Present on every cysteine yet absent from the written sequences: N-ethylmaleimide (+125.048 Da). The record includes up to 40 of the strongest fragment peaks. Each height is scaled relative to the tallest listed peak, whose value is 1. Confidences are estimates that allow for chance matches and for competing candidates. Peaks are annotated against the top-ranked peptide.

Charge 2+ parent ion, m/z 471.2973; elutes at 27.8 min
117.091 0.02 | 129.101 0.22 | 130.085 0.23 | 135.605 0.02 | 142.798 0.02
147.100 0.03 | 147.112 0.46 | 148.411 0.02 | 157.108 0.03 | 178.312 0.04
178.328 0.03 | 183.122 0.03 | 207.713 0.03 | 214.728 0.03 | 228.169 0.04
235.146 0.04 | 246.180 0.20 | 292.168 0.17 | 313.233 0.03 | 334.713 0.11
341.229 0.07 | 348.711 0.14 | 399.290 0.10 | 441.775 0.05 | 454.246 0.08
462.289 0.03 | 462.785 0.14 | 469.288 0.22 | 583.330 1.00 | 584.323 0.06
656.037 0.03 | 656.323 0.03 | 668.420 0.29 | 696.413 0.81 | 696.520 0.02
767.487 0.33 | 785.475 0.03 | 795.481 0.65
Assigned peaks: y1 +K 147.112, y2 +V 246.180, b3 +RAL 341.229, b4 +Q 469.288, b4++ 235.146, b5 +N 583.330, b5++ 292.168, b6 +L 696.413, b6++ 348.711, b7 +V 795.481, y1-H2O 129.101, y1-NH3 130.085, y2-H2O 228.169, a3 313.233, a6 668.420, a7 767.487, prec-H2O++ 462.289, prec-NH3++ 462.785
Top candidate: RALQNLVK 99%
Formula: C41H76N14O11; Error: -1.9 ppm; Share of listed intensity explained: 86%; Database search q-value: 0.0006; Neutral mass: 940.580 Da; Stretches of unproven order: R1-L3

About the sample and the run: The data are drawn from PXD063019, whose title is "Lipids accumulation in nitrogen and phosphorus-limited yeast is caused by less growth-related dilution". The study's record names Yarrowia lipolytica and Rhodotorula toruloides. Sample details: strain: IFO0880; material: cells; method: label-free data-dependent acquisition, Orbitrap Fusion Lumos. Proteins were cut into peptides with trypsin. The method of fragmentation was HCD.